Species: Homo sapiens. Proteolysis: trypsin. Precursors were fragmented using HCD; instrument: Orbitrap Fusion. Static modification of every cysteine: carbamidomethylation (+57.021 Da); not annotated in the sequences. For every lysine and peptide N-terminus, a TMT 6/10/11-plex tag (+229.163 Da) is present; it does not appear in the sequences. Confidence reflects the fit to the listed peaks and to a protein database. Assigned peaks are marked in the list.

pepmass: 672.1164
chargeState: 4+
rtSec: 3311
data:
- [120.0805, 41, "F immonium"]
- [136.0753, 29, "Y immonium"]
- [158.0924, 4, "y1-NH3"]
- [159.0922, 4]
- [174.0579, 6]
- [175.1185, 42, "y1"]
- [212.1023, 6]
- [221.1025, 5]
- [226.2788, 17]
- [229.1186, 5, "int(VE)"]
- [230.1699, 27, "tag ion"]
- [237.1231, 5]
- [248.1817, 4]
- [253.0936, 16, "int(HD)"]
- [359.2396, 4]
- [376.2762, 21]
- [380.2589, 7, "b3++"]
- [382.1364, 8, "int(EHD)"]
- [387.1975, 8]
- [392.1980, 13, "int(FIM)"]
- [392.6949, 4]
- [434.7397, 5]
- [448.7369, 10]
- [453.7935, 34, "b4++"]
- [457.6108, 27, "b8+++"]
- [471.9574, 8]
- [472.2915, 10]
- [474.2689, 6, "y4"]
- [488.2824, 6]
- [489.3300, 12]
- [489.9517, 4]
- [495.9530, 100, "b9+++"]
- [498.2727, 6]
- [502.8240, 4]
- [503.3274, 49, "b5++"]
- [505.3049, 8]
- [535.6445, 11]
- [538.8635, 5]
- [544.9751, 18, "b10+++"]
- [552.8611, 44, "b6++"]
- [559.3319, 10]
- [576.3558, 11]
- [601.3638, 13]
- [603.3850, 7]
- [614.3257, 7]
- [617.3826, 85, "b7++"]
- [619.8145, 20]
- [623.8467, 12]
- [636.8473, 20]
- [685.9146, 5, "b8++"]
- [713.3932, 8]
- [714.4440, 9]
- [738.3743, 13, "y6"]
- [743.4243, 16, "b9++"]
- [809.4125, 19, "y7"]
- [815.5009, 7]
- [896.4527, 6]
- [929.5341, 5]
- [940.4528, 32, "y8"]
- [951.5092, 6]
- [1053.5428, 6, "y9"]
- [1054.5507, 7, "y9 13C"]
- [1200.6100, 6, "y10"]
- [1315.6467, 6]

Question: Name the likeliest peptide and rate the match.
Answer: KTAFVVEHDFIMATYLADR
Assignment confidence: near certain, 99%
Competing matches: none found

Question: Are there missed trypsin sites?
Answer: Cleavage was missed after K1, for a total of 1.

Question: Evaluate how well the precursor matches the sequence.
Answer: Using the theoretical m/z of 672.1173, one obtains an error of -1.4 ppm.

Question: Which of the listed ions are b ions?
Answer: b3, b4, b5, b6, b7, b8, b9 and b10.